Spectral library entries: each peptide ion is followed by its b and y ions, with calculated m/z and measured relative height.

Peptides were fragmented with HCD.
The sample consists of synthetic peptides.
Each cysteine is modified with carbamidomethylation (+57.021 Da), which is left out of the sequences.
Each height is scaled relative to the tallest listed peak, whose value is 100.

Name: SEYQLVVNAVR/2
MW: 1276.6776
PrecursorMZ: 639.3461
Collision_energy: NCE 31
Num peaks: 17
175.119 19 y1
217.082 41 b2
274.187 4 y2
345.224 5 y3
380.145 14 b3
449.777 2 y8²⁺
459.267 26 y4
508.204 11 b4
558.336 64 y5
621.288 14 b5
657.404 98 y6
720.356 5 b6
770.488 100 y7
819.425 2 b7
898.547 40 y8
1004.505 8 b9
1061.610 20 y9

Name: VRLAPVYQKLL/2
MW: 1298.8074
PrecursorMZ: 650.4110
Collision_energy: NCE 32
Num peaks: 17
132.102 2 y1
245.186 9 y2
256.177 3 b2
269.179 4 b5²⁺
369.261 3 b3
373.281 14 y3
400.245 7 b7²⁺
440.298 18 b4
464.274 2 b8²⁺
528.322 3 b9²⁺
537.351 3 b5
584.864 87 b10²⁺
636.419 70 b6
799.482 60 b7
860.524 3 y7
927.541 100 b8
1055.636 28 b9

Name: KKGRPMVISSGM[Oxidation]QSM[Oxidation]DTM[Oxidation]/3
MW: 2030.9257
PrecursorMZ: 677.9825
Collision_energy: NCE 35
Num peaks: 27
129.102 30 b2²⁺
166.053 100 y1
257.197 3 b2
267.101 34 y2
349.710 3 b6²⁺
382.128 9 y3
399.244 9 b7²⁺
455.786 18 b8²⁺
470.320 5 b4
499.302 8 b9²⁺
529.163 4 y4
542.818 5 b10²⁺
571.329 13 b11²⁺
616.195 3 y5
644.847 15 b12²⁺
698.413 2 b6
708.876 16 b13²⁺
752.392 10 b14²⁺
797.481 8 b7
825.910 5 b15²⁺
883.423 7 b16²⁺
910.565 7 b8
933.947 3 b17²⁺
997.598 2 b9
1084.630 2 b10
1141.651 1 b11
1288.686 2 b12

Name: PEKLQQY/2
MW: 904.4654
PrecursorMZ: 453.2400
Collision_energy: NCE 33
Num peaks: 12
182.081 100 y1
227.103 64 b2
298.674 16 b5²⁺
310.140 24 y2
340.192 8 y5²⁺
355.198 43 b3
362.703 13 b6²⁺
468.282 42 b4
596.340 66 b5
679.377 41 y5
724.399 10 b6
808.420 50 y6